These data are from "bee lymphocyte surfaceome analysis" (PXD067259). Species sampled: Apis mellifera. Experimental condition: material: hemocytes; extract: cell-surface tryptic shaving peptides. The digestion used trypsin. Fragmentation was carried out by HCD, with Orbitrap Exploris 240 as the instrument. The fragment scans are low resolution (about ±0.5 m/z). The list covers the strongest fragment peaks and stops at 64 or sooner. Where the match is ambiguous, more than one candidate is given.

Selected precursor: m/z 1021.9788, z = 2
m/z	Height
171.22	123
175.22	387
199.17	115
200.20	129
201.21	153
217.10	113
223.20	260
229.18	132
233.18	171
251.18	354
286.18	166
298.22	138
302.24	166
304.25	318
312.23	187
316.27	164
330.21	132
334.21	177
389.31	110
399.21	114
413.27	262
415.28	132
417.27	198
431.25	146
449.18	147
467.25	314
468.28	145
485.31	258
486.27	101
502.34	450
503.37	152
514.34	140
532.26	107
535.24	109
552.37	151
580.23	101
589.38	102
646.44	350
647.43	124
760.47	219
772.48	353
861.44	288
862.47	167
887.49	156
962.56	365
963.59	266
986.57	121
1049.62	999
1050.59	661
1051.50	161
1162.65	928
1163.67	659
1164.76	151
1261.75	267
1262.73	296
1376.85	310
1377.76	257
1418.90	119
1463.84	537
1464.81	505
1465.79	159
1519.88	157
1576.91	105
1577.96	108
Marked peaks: y1 175.22, y2 304.25, y4 502.34, y5 589.38, y6 646.44, y7 760.47, y8 861.44, y9 962.56, y10 1049.62, y11 1162.65, y12 1261.75, y13 1376.85, y14 1463.84, y15 1576.91, b2 251.18, b4 467.25, b5 580.23, y2-H2O 286.18, y4-NH3 485.31, b2-H2O 233.18, b3-H2O 334.21, b4-H2O 449.18, a2 223.20, a5 552.37, y4-NH3 isotope 486.27, y4 isotope 503.37, y6 isotope 647.43, y8 isotope 862.47, y9 isotope 963.59, y10 isotope 1050.59, y11 isotope 1163.67, y13 isotope 1377.76, y14 isotope 1464.81, y15 isotope 1577.96
Match: YSTDLSDVLSTTNGSPTER
Reliability: firm, 99%
Elemental formula: C84H135N23O36 | Share of listed intensity explained: 70% | Bonds covered: 15 of 18 | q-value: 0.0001 | Protein match: Uncharacterized protein LOC724160 isoform X1 (724160, A0A7M7FXS7) | Taxon: Apis mellifera | Stretches of unproven order: Y1-S2, T3-D4, P16-T17